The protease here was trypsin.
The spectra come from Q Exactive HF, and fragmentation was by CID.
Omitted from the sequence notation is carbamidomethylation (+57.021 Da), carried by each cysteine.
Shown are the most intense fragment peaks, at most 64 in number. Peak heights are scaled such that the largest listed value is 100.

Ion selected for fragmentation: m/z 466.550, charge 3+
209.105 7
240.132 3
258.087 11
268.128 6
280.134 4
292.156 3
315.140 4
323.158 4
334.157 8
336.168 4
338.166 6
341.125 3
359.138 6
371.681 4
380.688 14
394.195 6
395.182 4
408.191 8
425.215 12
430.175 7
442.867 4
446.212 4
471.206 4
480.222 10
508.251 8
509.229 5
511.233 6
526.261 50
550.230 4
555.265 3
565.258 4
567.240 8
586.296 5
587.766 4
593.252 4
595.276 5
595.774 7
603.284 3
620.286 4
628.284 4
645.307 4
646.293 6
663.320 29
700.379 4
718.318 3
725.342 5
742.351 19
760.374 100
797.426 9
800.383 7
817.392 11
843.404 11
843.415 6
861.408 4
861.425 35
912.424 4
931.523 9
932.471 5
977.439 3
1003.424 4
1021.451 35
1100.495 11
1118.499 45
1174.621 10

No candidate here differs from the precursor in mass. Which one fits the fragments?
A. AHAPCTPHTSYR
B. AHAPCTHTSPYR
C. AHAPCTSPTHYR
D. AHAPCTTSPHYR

Candidate A: AHAPCTPHTSYR.

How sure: 0.99
Fragment ions:
* 209.105 = b2
* 323.158 = y5-H2O++
* 336.168 = int TPH
* 341.125 = int PCT-H2O
* 359.138 = int PCT
* 371.681 = y6-H2O++
* 380.688 = y6++
* 408.191 = y3-NH3
* 425.215 = y3
* 430.175 = int APCT
* 508.251 = y4-H2O
* 509.229 = y4-NH3
* 511.233 = y8++
* 526.261 = y4
* 593.252 = int PCTPH
* 595.276 = y10++
* 595.774 = y10++ iso1
* 645.307 = y5-H2O
* 646.293 = y5-NH3
* 663.320 = y5
* 742.351 = y6-H2O
* 760.374 = y6
* 843.415 = y7-H2O
* 861.425 = y7
* 1003.424 = y8-H2O
* 1021.451 = y8
* 1100.495 = y9-H2O
* 1118.499 = y9